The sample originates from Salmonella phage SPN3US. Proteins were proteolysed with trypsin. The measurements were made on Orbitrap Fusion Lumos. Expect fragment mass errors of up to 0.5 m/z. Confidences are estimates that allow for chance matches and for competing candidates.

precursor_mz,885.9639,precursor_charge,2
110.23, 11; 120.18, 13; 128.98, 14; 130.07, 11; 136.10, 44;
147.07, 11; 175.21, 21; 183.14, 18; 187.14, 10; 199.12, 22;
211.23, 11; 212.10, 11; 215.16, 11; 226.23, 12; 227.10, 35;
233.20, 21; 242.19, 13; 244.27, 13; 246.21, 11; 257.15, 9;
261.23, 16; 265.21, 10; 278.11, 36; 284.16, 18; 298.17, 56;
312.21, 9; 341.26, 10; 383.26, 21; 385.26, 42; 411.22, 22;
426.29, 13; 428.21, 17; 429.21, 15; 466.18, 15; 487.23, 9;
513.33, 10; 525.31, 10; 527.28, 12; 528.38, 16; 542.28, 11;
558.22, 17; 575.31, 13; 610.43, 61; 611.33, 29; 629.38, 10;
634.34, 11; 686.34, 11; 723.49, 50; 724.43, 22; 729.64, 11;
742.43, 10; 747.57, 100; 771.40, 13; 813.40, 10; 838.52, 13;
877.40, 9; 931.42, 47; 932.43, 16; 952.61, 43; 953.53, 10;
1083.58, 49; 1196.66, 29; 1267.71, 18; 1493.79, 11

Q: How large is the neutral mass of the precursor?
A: By the relation M = (m/z − 1.00728) × 2, M is 1769.913 Da.

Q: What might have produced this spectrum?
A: YNPEALMNDLPKPLR
Assignment confidence: 0.99
Other contenders: none

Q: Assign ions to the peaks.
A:
y1 175.21
b2-17 261.23
b2 278.11
y3 385.26
b4-17 487.23
y4 513.33
y9^2 542.28
b5-17 558.22
b5 575.31
y5 610.43
y5+i 611.33
y11^2 634.34
y6 723.49
y6+i 724.43
b13^2 742.43
y13^2 747.57
y7 838.52
y8 952.61
y8+i 953.53
y9 1083.58
y10 1196.66
y11 1267.71
y13 1493.79

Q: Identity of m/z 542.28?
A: m/z 542.28: y9^2, the last 9 residues (MNDLPKPLR), charge 2+.

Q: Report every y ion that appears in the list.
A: y1, y3, y4, y5, y6, y7, y8, y9, y10, y11 and y13.